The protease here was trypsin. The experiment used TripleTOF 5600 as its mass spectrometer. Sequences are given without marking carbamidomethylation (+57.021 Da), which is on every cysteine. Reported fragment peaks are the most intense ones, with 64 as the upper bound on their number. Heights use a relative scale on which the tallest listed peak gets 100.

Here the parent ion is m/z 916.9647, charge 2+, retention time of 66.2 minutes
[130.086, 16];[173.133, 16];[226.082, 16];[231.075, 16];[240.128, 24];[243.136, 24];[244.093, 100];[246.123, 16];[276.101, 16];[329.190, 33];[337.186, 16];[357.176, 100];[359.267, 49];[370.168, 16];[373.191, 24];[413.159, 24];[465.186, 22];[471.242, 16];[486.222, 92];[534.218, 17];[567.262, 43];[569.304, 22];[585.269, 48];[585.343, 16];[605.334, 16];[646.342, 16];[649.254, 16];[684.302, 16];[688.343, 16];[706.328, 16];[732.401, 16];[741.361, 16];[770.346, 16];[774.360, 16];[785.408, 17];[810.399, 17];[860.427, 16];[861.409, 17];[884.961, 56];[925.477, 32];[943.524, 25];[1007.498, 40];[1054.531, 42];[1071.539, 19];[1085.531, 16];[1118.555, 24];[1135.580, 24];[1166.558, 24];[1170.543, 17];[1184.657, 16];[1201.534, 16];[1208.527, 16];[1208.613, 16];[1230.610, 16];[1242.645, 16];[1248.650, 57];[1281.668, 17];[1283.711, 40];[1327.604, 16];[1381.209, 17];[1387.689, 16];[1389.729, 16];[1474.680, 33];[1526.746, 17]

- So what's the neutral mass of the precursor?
  The calculation (m/z − 1.00728) × 2 returns 1831.915 Da.

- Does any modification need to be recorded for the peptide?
  Yes, the following: acetylation on the N-terminus and oxidation on M9.

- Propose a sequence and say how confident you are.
    (+42.01)-SGGLEVLQM(+15.99)KEEDVLK	99%

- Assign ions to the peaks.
  130.086 is y1-NH3; 226.082 is b3-H2O; 244.093 is b3; 357.176 is b4; 359.267 is y3; 486.222 is b5; 1007.498 is y8; 1118.555 is y9-NH3; 1135.580 is y9; 1184.657 is y10-CH4SO; 1230.610 is b11; 1248.650 is y10; 1474.680 is b13

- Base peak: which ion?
  m/z: 357.176 | Ion: b4 | Description: the first 4 residues (SGGL), charge 1+

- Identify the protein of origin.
  Small ribosomal subunit protein uS2 (RPSA, A0A8C2IVP4), residues 2 to 17; the same sequence is also encoded elsewhere (other genes: 2).

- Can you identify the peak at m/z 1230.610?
  m/z 1230.610 represents b11, namely the first 11 residues (SGGLEVLQMKE), charge 1+.

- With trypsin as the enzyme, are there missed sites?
  The enzyme failed to cut after K10, giving a count of 1.